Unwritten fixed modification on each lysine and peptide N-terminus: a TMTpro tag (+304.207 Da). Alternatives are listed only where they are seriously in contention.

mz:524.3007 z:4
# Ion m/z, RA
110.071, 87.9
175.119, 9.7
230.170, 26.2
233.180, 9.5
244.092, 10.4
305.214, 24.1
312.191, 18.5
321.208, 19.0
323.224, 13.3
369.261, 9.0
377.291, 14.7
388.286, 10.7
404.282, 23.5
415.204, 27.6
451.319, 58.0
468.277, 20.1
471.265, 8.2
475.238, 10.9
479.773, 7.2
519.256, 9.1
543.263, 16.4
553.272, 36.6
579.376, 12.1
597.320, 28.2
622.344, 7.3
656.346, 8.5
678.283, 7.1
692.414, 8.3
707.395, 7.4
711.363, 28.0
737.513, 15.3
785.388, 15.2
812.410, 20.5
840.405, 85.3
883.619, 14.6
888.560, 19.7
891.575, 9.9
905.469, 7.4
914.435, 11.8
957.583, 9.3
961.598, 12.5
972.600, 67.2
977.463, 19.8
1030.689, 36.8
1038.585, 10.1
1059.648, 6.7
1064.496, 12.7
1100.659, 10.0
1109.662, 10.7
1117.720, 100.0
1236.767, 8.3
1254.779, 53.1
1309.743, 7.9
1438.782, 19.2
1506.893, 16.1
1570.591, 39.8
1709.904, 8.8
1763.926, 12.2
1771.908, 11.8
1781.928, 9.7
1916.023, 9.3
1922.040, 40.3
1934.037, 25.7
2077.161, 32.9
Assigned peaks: y1 +K (451.319), y2 +K (883.619), y3 +F (1030.689), y4 +S (1117.720), y5 +H (1254.779), y6(2+) +E (692.414), b1 +Y (468.277), b2 +E (597.320), b3 +N (711.363), b4 +E (840.405), b5 +H (977.463), b6 +S (1064.496), y5-18 (1236.767), a4 (812.410), int(EN) (244.092), H immonium (110.071), intact tag (305.214)
Candidate: YENEHSFKK 99%
Molecular formula: C77[13C]21H151N17[15N]6O26 | Precursor error: +0.5 ppm | Intensity explained: 45% | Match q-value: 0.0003 | Order taken from the database: none

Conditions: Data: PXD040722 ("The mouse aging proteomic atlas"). The sample is from Mus musculus. Sample conditions: strain: C57BL/6J; genotype: wild type; mixed in run: ages 6, 15, 24 and 30 months. Digestion of the proteins employed trypsin. The spectra were recorded on Orbitrap Fusion Lumos.